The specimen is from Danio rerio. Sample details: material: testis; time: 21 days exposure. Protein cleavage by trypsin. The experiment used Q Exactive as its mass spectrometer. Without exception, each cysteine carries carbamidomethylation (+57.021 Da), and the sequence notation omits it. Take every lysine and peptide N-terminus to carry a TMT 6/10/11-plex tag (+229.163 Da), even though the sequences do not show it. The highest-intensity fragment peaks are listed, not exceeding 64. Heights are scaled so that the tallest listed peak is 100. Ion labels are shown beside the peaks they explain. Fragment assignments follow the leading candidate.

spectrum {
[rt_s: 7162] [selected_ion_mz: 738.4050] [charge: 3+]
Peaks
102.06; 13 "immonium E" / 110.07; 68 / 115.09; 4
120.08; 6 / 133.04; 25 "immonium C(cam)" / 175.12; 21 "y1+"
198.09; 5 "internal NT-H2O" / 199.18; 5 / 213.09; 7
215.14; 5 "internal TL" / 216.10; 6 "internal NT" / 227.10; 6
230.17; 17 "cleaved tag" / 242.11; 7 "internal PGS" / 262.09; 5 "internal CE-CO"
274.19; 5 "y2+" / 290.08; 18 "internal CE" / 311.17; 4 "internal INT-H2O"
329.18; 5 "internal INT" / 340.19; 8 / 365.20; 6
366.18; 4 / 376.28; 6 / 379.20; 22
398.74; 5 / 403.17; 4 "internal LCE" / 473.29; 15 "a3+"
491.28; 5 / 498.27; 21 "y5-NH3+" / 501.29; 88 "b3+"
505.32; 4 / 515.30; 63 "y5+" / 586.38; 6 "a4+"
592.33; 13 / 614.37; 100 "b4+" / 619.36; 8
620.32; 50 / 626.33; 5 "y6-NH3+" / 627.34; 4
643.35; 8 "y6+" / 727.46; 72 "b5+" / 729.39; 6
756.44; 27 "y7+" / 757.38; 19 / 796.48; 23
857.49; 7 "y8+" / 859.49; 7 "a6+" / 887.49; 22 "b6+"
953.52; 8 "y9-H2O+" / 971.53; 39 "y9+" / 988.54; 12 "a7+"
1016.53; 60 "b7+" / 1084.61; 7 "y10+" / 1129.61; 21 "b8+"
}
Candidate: DGVLLCELINTLQPGSVR
Conf.: 0.99
Modified residues: only the fixed ones
Mass error: -7.1 ppm
Bond coverage: 13 of 17
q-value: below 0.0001
Species: Danio rerio
Residues whose order the peaks leave open: D1-V3, P14-S16